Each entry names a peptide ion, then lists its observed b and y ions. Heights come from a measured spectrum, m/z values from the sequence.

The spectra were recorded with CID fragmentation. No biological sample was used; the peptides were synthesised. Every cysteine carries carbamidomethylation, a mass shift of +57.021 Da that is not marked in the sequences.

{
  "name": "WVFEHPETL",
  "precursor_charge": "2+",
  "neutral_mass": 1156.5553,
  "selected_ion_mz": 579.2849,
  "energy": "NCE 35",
  "mz": [233.150,286.155,433.223,459.245,463.214,513.738,562.266,596.304,699.325,725.346,872.415,925.420,971.483,1026.468],
  "int": [6.0,26.0,4.0,13.0,1.0,22.0,19.0,5.0,13.0,7.0,100.0,7.0,5.0,6.0],
  "ann": ["y2","b2","b3","y4","b7++","b8++","b4","y5","b5","y6","y7","b7","y8","b8"]
}

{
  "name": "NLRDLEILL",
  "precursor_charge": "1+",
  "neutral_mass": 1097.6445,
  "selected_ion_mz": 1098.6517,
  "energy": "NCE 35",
  "mz": [358.270,384.235,499.262,612.346,741.389,854.473,871.525,967.557,984.609],
  "int": [2.0,9.0,34.0,13.0,100.0,36.0,16.0,75.0,14.0],
  "ann": ["y3","b3","b4","b5","b6","b7","y7","b8","y8"]
}

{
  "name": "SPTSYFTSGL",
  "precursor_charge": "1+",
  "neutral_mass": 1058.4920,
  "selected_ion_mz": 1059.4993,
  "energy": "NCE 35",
  "mz": [373.172,377.203,524.271,536.235,683.304,687.335,774.367,784.351,871.383,875.415,928.405,972.467],
  "int": [3.2,7.5,28.0,35.5,100.0,28.0,16.1,69.9,53.8,14.0,53.8,6.5],
  "ann": ["b4","y4","y5","b5","b6","y6","y7","b7","b8","y8","b9","y9"]
}

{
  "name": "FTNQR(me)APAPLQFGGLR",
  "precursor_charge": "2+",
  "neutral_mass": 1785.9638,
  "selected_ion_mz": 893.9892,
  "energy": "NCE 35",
  "mz": [288.203,345.224,363.166,402.246,444.259,491.225,499.264,528.303,549.314,563.822,619.836,648.880,661.342,677.373,693.370,712.910,721.881,732.379,750.391,769.931,790.457,806.933,820.455,829.432,887.510,900.469,958.547,997.521,1055.600,1110.605,1126.637,1238.664,1385.732,1442.754,1499.775,1612.859],
  "int": [1.0,2.0,1.0,4.0,1.0,4.0,1.0,1.0,6.0,4.0,2.0,4.0,13.0,6.0,1.0,9.0,2.0,9.0,4.0,5.0,2.0,4.0,3.0,5.0,17.0,13.0,4.0,2.0,100.0,10.0,70.0,17.0,6.0,3.0,2.0,12.0],
  "ann": ["y2","y3","b3","y4","y8++","b4","b9++","y10++","y5","y11++","b11++","y12++","b5","y6","b12++","y13++","b13++","b6","b14++","y14++","y7","b15++","y15++","b7","y8","b8","y9","b9","y10","b10","y11","b11","b12","b13","b14","b15"]
}

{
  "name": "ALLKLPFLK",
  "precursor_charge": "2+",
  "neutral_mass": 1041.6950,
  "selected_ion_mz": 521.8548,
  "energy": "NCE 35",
  "mz": [185.128,260.197,270.199,298.213,318.726,373.252,392.260,407.265,426.307,429.794,448.802,486.336,504.318,539.392,617.402,636.444,745.497,783.513,858.581,896.597],
  "int": [21.0,15.0,2.0,13.0,2.0,13.0,3.0,8.0,21.0,85.0,6.0,37.0,100.0,23.0,69.0,4.0,59.0,28.0,53.0,37.0],
  "ann": ["b2","y2","b5++","b3","b6++","y6++","b7++","y3","b4","y7++","b8++","y8++","y4","b5","y5","b6","y6","b7","y7","b8"]
}

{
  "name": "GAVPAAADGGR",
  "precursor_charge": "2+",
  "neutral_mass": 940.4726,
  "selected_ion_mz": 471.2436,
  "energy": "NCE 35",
  "mz": [228.134,289.162,357.680,396.224,404.189,407.214,538.298,546.263,714.353],
  "int": [10.0,2.0,100.0,1.0,1.0,8.0,2.0,2.0,35.0],
  "ann": ["b3","y3","y8++","b5","y4","y9++","b7","y6","y8"]
}